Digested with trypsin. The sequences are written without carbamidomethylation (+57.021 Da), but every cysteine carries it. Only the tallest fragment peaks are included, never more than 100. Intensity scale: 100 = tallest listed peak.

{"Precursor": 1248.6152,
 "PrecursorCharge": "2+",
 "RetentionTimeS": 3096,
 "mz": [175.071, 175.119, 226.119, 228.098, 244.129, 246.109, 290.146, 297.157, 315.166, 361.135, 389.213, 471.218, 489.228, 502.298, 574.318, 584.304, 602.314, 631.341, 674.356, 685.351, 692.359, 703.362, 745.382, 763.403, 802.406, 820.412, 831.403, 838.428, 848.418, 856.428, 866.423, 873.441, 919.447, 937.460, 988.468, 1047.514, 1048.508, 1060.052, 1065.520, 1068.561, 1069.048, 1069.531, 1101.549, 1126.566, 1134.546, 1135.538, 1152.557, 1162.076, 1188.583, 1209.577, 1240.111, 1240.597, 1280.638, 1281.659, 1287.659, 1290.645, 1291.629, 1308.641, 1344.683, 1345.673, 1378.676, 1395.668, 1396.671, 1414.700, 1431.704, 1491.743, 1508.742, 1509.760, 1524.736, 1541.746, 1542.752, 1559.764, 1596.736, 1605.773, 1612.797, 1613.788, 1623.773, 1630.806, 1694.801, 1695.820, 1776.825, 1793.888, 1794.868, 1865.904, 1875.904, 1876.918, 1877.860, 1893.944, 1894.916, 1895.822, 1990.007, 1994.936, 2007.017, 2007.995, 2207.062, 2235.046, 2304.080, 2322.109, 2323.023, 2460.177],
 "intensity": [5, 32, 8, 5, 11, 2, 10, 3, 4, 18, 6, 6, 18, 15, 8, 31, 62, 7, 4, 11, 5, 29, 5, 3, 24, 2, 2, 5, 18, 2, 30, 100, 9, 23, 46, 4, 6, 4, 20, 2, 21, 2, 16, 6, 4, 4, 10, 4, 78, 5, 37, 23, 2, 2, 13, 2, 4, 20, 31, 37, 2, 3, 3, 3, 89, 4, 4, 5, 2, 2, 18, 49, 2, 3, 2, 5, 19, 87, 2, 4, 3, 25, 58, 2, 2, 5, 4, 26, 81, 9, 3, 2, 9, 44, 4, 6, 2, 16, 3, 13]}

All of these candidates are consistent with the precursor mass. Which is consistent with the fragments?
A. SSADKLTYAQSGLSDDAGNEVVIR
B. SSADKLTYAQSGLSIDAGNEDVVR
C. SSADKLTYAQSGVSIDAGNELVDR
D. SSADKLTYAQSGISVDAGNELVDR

Option C: SSADKLTYAQSGVSIDAGNELVDR.

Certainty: 0.99
Annotation:
- 175.071: b2
- 175.119: y1
- 228.098: b3-H2O
- 244.129: internal DK
- 246.109: b3
- 290.146: y2
- 315.166: internal ADK
- 361.135: b4
- 389.213: y3
- 471.218: b5-H2O
- 489.228: b5
- 502.298: y4
- 574.318: a6
- 584.304: b6-H2O
- 602.314: b6
- 631.341: y5
- 685.351: b7-H2O
- 703.362: b7
- 745.382: y6
- 802.406: y7
- 838.428: a8
- 848.418: b8-H2O
- 866.423: b8
- 873.441: y8
- 919.447: b9-H2O
- 937.460: b9
- 988.468: y9
- 1047.514: b10-H2O
- 1065.520: b10
- 1068.561: y20²⁺
- 1101.549: y10
- 1134.546: b11-H2O
- 1135.538: b11-NH3
- 1152.557: b11
- 1188.583: y11
- 1209.577: b12
- 1240.111: parent-NH3²⁺
- 1280.638: a13
- 1287.659: y12
- 1290.645: b13-H2O
- 1291.629: b13-NH3
- 1308.641: b13
- 1344.683: y13
- 1395.668: b14
- 1396.671: b14 M+1
- 1431.704: y14
- 1491.743: b15-NH3
- 1508.742: b15
- 1541.746: y15-H2O
- 1542.752: y15-NH3
- 1559.764: y15
- 1605.773: b16-H2O
- 1612.797: y16-H2O
- 1613.788: y16-NH3
- 1623.773: b16
- 1630.806: y16
- 1694.801: b17
- 1776.825: y17-NH3
- 1865.904: b19
- 1876.918: y18-H2O
- 1894.916: y18
- 1990.007: y19-H2O
- 1994.936: b20
- 2007.995: y19
- 2207.062: b22
- 2304.080: b23-H2O
- 2322.109: b23